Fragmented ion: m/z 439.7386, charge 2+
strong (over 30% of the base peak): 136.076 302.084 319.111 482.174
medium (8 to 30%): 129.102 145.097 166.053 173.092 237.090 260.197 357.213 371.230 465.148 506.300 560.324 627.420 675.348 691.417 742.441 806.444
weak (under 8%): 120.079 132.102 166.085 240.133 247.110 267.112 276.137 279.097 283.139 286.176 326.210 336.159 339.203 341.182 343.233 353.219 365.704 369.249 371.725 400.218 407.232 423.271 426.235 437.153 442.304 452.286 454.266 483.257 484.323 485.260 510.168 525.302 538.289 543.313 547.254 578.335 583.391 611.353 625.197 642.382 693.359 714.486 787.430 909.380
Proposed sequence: TALASVVAM(+15.99)
Probability correct: 0.99
Modifications: oxidation on M9
Formula: C37H67N9O13S
Intensity explained: 20%
Bonds covered: 6 of 8
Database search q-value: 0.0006
Protein match: Zinc finger protein ZFAT (ZFAT, Q9P243)
Position in protein: 1146-1154
Protein's organism: Homo sapiens
Order not fixed by the main ion series: T1-A2, S5-V6
Fragment matches: 145.097 -> a2, 166.053 -> y1, 173.092 -> b2, 237.090 -> y2, 286.176 -> b3, 336.159 -> y3, 339.203 -> b4-H2O, 357.213 -> b4, 371.230 -> y4-CH4SO, 426.235 -> b5-H2O, 525.302 -> b6-H2O, 543.313 -> b6, 642.382 -> b7

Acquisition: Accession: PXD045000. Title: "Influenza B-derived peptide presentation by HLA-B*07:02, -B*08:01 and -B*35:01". Sampled organism(s): Homo sapiens. The experiment did not involve protease digestion of the sample. What were the spectra measured on? Q Exactive.